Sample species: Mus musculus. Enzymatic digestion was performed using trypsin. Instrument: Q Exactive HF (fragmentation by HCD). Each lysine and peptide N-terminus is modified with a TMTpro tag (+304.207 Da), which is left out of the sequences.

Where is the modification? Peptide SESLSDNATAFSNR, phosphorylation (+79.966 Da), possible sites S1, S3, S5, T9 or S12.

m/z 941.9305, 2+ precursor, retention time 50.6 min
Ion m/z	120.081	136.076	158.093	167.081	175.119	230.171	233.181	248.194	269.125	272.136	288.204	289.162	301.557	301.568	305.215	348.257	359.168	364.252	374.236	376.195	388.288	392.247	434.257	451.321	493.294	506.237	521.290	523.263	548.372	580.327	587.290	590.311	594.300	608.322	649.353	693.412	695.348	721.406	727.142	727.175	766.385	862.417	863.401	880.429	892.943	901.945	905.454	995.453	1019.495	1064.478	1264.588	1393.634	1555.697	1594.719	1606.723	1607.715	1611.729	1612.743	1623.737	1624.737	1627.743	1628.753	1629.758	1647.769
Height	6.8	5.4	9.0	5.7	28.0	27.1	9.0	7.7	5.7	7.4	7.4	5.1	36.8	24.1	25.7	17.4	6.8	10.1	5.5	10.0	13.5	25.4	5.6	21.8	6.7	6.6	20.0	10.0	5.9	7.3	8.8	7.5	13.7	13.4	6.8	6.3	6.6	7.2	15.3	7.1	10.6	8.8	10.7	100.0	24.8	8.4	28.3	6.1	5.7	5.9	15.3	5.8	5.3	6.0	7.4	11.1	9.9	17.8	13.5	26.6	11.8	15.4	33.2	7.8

The modified residue is S5: SESLS[Phospho]DNATAFSNR. It is S5, and not S3, that fits b3+ at 608.322 and b4+ at 721.406. A fit to b1+ at 392.247, b2+ at 521.290 and b3+ at 608.322 is obtained with S5 and not with S1. S5, not T9, is consistent with y6+ at 695.348, y7+ at 766.385 and y8+ at 880.429.

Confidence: 0.99
What each peak is: 120.081 = immonium F; 158.093 = y1-NH3+; 175.119 = y1+; 272.136 = y2-NH3+; 289.162 = y2+; 305.215 = intact tag; 359.168 = y3-NH3+; 364.252 = a1+; 376.195 = y3+; 392.247 = b1+; 493.294 = a2+; 506.237 = y4-NH3+; 521.290 = b2+; 523.263 = y4+; 580.327 = a3+; 590.311 = b3-H2O+; 594.300 = y5+; 608.322 = b3+; 693.412 = a4+; 695.348 = y6+; 721.406 = b4+; 766.385 = y7+; 862.417 = y8-H2O+; 863.401 = y8-NH3+; 880.429 = y8+; 892.943 = parent-H3PO4++; 905.454 = b6-H3PO4+; 995.453 = y9+; 1019.495 = b7-H3PO4+; 1064.478 = y10-H3PO4+; 1264.588 = y12-H3PO4+; 1393.634 = y13-H3PO4+